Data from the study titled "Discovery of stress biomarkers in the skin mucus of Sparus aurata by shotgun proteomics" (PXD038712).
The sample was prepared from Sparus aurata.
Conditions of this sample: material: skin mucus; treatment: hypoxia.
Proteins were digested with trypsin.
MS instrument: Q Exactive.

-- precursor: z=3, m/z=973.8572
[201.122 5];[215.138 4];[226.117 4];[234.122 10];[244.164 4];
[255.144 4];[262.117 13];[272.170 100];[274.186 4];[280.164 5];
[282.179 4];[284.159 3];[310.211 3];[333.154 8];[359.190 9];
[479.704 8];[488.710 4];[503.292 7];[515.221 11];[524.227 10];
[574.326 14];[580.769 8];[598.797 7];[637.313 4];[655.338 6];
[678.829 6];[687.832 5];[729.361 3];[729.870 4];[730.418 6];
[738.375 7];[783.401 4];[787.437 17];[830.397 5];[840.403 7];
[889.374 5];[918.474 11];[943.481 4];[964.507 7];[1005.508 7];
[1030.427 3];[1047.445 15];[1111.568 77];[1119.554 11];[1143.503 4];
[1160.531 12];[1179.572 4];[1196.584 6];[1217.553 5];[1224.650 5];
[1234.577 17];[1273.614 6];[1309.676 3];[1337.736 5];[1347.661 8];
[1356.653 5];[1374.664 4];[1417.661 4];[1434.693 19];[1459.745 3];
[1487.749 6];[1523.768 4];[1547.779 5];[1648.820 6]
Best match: NFATNTLGTYILTTALIPALTNVEDPR - 90%
Molecular formula: C131H211N33O42; Monoisotopic mass: 2918.5389 Da; Precursor mass error: +3.7 ppm; Cleavages seen: 10 of 26; Neutral mass: 2918.550 Da; Stretches of unproven order: N1-F2, T4-I11, T13-A15, P18-A19, T21-D25, P26-R27
Matched peaks:
m/z 215.138: internal TL
m/z 234.122: a2
m/z 255.144: y2-NH3
m/z 262.117: b2
m/z 272.170: y2
m/z 282.179: internal IPA
m/z 333.154: b3
m/z 830.397: y7
m/z 943.481: y8
m/z 1111.568: y10
m/z 1179.572: b11-NH3
m/z 1196.584: b11
m/z 1224.650: y11
m/z 1309.676: b12
m/z 1337.736: y12
Probably mixed in: C(cam)SRDELGASAILTISLDNSMGGVATQVR, charge 3, m/z 974.48; its peaks: y2 274.186, y4 503.292, y5 574.326, y7 730.418, y8 787.437, b8 889.374, y9 918.474, y10 1005.508, b10 1047.445, y11 1119.554, b11 1160.531, y12 1234.577, b12 1273.614, y13 1347.661, b13 1374.664, y14 1434.693, b14 1487.749, y15 1547.779, y16 1648.820